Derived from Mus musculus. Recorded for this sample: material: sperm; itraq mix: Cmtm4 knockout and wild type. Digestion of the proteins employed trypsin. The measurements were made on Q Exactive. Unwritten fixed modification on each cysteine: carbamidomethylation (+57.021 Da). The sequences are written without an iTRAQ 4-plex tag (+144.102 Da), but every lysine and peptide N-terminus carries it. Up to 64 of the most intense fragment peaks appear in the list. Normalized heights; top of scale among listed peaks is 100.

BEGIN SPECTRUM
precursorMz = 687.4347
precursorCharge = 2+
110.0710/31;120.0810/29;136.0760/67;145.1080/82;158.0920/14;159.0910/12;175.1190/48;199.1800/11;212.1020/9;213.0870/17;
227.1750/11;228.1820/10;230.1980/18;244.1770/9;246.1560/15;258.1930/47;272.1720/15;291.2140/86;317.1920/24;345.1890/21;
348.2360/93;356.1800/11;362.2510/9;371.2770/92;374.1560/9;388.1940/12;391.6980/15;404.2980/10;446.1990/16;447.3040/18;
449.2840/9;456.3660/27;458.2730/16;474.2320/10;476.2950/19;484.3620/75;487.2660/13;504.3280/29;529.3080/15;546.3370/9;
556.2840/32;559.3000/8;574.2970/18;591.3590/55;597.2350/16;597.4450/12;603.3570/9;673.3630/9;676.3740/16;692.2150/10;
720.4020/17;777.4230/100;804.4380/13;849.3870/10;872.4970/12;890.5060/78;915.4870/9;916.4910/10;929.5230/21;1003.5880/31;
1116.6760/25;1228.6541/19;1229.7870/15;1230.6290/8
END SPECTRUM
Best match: ILIIGESGVGK, almost certain
PTMs: only the fixed ones
Elemental formula: C57[13C]6H112N14[15N]2O17
Monoisotopic mass: 1372.8533 Da
Error: +1.1 ppm
Share of listed intensity explained: 56%
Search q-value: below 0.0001
Source protein: Ras-related protein Rab-18 (Rab18, P35293)
Position in protein: 11-21
Protein's organism: Mus musculus
Stretches of unproven order: none
Peak assignments: 145.1080 whole tag | 199.1800 internal-LI-CO | 227.1750 internal-LI | 230.1980 a1 | 258.1930 b1 | 291.2140 y1 | 348.2360 y2 | 371.2770 b2 | 447.3040 y3 | 456.3660 a3 | 484.3620 b3 | 504.3280 y4 | 591.3590 y5 | 597.4450 b4 | 720.4020 y6 | 777.4230 y7 | 872.4970 y8-H2O | 890.5060 y8 | 1003.5880 y9 | 1116.6760 y10